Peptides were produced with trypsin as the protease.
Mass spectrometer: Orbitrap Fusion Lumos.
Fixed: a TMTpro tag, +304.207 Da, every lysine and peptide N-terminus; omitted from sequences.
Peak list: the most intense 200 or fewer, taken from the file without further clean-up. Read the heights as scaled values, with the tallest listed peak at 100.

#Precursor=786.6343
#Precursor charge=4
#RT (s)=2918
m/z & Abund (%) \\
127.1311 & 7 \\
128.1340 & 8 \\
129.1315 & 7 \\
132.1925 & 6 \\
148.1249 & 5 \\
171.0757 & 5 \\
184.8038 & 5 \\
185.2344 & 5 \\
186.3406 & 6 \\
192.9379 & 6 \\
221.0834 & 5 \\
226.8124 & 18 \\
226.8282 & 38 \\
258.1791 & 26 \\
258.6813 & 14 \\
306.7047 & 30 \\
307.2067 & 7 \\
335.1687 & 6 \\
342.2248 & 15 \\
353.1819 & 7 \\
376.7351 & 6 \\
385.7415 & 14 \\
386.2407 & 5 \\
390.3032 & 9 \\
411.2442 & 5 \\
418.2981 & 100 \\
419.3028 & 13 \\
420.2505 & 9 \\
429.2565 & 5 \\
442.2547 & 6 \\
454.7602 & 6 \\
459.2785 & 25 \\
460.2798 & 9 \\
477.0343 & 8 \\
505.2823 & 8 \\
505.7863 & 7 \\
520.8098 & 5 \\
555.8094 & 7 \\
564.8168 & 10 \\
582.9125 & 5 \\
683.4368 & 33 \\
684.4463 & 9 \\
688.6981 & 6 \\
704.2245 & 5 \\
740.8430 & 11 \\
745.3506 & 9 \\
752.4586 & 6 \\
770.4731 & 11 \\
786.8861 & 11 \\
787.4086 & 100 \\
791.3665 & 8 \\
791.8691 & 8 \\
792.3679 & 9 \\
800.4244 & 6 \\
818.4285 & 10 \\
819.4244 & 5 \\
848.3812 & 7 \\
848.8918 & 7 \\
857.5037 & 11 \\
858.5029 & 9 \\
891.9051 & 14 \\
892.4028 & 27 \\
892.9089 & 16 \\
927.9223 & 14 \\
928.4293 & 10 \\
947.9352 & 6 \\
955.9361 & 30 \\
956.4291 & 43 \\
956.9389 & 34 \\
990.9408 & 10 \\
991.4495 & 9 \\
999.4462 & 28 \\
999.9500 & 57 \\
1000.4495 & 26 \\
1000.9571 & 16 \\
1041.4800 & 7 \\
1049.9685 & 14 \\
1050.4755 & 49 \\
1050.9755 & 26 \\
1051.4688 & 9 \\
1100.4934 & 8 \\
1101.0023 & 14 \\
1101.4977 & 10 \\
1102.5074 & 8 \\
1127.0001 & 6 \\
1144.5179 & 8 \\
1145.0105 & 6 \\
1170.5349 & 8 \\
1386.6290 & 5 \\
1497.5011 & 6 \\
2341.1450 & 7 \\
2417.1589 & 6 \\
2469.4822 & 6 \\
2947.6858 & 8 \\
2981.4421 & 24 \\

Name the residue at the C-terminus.
Arginine, R.

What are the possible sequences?
LPPASSSTTSGASNTSSTSQGDIMDQRR
Reliability: 99%
Other contenders: none

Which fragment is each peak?
127.1311 reporter
128.1340 reporter
129.1315 reporter
353.1819 int(PPAS)
390.3032 a1
418.2981 b1
419.3028 b1 M+1
442.2547 y3-NH3
459.2785 y3
460.2798 y3 M+1
683.4368 b4
684.4463 b4 M+1
740.8430 y13++
752.4586 b5-H2O
770.4731 b5
791.3665 y14++
791.8691 y14++ M+1
792.3679 y14++ M+2
800.4244 y6-H2O
818.4285 y6
819.4244 y6 M+1
848.3812 y15++
857.5037 b6
858.5029 b6 M+1
891.9051 y16++
892.4028 y16++ M+1
892.9089 y16++ M+2
955.9361 y18++
990.9408 y19-NH3++
991.4495 y19-NH3++ M+1
999.4462 y19++
999.9500 y19++ M+1
1000.4495 y19++ M+2
1000.9571 y19++ M+3
1049.9685 y20++
1100.4934 y21++
1101.0023 y21++ M+1
1101.4977 y21++ M+2

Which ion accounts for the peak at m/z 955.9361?
At m/z 955.9361: y18++, corresponding to the last 18 residues (GASNTSSTSQGDIMDQRR), charge 2+.